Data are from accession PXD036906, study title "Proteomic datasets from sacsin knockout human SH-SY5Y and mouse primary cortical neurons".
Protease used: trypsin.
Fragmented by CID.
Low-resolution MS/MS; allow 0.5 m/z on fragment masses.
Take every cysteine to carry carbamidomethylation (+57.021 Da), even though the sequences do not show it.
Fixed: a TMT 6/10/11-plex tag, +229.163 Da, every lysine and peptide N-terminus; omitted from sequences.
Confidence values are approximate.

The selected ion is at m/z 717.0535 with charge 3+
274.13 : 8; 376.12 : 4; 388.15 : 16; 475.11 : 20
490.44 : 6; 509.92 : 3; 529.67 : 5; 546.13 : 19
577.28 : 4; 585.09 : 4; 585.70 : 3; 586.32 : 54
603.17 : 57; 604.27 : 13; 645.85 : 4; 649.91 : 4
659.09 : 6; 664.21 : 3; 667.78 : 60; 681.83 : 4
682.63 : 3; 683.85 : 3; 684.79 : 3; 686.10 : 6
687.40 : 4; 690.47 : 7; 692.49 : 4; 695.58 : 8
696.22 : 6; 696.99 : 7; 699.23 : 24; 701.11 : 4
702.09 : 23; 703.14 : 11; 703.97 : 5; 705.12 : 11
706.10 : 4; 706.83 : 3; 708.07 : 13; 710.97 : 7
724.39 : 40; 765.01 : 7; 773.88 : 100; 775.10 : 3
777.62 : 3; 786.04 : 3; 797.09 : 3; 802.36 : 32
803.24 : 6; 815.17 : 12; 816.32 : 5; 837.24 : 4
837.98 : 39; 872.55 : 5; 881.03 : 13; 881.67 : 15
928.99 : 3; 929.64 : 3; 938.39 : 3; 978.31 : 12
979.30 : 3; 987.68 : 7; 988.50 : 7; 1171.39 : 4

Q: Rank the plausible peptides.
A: ETLENQNLYLVGASNVR
Confidence: 99%

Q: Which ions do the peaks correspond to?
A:
| m/z | ion |
|---|---|
| 274.13 | y2 +VR |
| 388.15 | y3 +N |
| 475.11 | y4 +S |
| 546.13 | y5 +A |
| 603.17 | y6 +G |
| 815.17 | y8 +LV |
| 978.31 | y9 +Y |
| 1171.39 | b8 |
| 586.32 | b8++ |
| 773.88 | b11++ +YLV |
| 802.36 | b12++ +G |
| 837.98 | b13++ +A |
| 881.67 | b14++ +S |
| 938.39 | b15++ +N |
| 667.78 | b9++ or y12++ |
| 702.09 | y7 or b4 |
| 724.39 | y13++ or b10++ |
| 604.27 | y6 isotope |
| 979.30 | y9 isotope |

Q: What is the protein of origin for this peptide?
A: Anoctamin-10 (Ano10, Q8BH79), residues 62 to 78.

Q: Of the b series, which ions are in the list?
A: b8, b11, b12, b13, b14 and b15.

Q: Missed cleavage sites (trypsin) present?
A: No missed cleavages.